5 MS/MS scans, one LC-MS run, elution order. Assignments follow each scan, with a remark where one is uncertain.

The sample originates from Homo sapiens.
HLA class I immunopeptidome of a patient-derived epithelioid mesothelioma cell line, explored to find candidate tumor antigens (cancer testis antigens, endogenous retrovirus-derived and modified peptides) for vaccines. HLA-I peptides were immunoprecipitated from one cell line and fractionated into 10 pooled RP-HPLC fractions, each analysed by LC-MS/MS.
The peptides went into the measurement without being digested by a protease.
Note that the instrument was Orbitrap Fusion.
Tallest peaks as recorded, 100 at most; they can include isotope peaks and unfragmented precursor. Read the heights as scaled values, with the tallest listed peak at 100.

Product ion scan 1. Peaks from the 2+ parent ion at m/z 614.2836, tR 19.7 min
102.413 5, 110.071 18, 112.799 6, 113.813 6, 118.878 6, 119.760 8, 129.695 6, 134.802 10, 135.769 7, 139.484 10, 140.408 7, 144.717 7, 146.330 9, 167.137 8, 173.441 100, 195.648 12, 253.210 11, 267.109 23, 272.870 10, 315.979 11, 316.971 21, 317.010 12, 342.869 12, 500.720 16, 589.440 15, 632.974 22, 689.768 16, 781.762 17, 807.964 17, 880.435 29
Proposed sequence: unassigned

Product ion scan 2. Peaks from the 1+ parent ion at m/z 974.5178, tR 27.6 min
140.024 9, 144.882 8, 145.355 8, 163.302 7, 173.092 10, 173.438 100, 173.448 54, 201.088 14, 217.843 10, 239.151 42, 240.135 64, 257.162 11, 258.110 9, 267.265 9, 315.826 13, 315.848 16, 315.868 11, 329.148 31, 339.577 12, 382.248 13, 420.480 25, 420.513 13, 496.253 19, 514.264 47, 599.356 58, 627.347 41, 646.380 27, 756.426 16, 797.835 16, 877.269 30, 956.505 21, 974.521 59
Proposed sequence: AEQKGLTEV
Est. probability: 98%
Stretches of unproven order: A1-E2, K4-G5, T7-V9
What each peak is: 646.380 y6, 201.088 b2, 329.148 b3, 514.264 b5, 627.347 b6, 756.426 y7-H2O, 496.253 b5-H2O, 173.092 a2, 599.356 a6, 956.505 precursor-H2O, 974.521 precursor

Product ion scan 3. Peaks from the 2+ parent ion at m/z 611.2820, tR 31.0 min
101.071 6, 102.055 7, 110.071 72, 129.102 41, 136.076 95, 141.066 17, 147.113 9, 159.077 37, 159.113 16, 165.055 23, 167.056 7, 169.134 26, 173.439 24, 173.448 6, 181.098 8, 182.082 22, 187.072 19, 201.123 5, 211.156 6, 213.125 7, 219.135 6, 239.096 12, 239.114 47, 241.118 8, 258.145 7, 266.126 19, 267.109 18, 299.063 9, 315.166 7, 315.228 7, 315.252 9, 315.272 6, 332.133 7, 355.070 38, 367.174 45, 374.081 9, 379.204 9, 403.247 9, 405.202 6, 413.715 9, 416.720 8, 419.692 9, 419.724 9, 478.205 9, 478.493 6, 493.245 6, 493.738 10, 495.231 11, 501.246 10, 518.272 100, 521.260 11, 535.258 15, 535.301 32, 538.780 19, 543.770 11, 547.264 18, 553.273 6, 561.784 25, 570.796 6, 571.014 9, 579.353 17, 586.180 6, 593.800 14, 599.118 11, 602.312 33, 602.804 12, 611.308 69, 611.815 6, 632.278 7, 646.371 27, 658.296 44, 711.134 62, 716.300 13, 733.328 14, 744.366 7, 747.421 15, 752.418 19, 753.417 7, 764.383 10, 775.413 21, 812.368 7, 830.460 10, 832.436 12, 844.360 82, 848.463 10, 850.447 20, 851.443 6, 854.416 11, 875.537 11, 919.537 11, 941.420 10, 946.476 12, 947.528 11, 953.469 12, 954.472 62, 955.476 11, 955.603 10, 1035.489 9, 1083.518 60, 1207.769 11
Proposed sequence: GEYQTHQPVY
Est. probability: 99%
Stretches of unproven order: G1-E2, Y3-Q4, T5-H6
What each peak is: 182.082 y1, 744.366 y6, 1035.489 y8, 187.072 b2, 716.300 b6, 844.360 b7, 941.420 b8, 854.416 y7-H2O, 159.077 a2, 367.174 internal QTH, 495.231 internal QTHQ, 101.071 imm Q, 102.055 imm E, 110.071 imm H, 136.076 imm Y
Looks chimeric with: RVFDKEGNGTV [z=2] - 219.135 y2, 403.247 b3, 518.272 b4, 646.371 b5, 775.413 b6, 832.436 b7, 946.476 b8

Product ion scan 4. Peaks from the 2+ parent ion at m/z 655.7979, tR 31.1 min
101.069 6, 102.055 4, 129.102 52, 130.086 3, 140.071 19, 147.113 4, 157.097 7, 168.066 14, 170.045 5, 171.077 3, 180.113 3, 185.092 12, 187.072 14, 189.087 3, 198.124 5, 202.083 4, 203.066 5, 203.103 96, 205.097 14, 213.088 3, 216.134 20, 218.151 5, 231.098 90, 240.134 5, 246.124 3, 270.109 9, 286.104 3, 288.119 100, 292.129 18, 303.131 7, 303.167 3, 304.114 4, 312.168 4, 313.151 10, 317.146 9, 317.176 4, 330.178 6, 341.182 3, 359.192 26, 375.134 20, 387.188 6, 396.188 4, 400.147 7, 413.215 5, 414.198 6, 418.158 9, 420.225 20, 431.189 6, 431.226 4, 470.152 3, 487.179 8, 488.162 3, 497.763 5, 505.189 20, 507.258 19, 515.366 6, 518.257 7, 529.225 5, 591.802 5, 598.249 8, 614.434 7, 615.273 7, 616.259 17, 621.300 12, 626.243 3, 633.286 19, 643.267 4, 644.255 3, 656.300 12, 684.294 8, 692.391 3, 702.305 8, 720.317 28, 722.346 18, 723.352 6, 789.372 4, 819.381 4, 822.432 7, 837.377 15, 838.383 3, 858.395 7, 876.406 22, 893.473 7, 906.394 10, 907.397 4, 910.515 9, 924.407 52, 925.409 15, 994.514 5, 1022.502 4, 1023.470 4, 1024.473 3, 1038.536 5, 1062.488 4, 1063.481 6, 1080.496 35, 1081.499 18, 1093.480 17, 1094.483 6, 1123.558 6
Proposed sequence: TEGVSDTNSKSW
Est. probability: 99%
Stretches of unproven order: T1-E2
What each peak is: 205.097 y1, 292.129 y2, 420.225 y3, 507.258 y4, 621.300 y5, 722.346 y6, 837.377 y7, 924.407 y8, 1023.470 y9, 1080.496 y10, 231.098 b2, 288.119 b3, 387.188 b4, 906.394 y8-H2O, 1062.488 y10-H2O, 213.088 b2-H2O, 270.109 b3-H2O, 203.103 a2, 359.192 a4, 129.102 internal GV-CO, 157.097 internal GV, 187.072 internal EG, 198.124 internal SK-H2O, 202.083 internal NS, 203.066 internal SD, 216.134 internal SK, 286.104 internal SDT-H2O, 303.131 internal TNS, 303.167 internal SKS, 304.114 internal SDT, 312.168 internal NSK-H2O, 330.178 internal NSK, 418.158 internal SDTN, 431.226 internal TNSK, 102.055 imm E, 723.352 y6 M+1, 838.383 y7 M+1, 907.397 y8-H2O M+1, 925.409 y8 M+1, 1024.473 y9 M+1, 1081.499 y10 M+1

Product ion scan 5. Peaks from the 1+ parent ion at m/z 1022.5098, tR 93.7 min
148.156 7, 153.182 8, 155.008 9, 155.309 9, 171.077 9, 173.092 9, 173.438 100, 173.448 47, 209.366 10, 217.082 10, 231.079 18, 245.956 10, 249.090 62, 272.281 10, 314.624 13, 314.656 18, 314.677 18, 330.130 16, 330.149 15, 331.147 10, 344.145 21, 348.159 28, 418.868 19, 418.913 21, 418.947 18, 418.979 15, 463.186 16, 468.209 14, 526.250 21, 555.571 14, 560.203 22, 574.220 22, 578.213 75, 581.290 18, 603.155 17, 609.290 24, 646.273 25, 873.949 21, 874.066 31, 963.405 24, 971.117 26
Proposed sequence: M[Oxidation]TVDDLLSL
Est. probability: 99%
Stretches of unproven order: M1-T2, L6-L9
What each peak is: 249.090 b2, 348.159 b3, 463.186 b4, 578.213 b5, 560.203 b5-H2O, 330.130 internal VDD, 344.145 internal DDL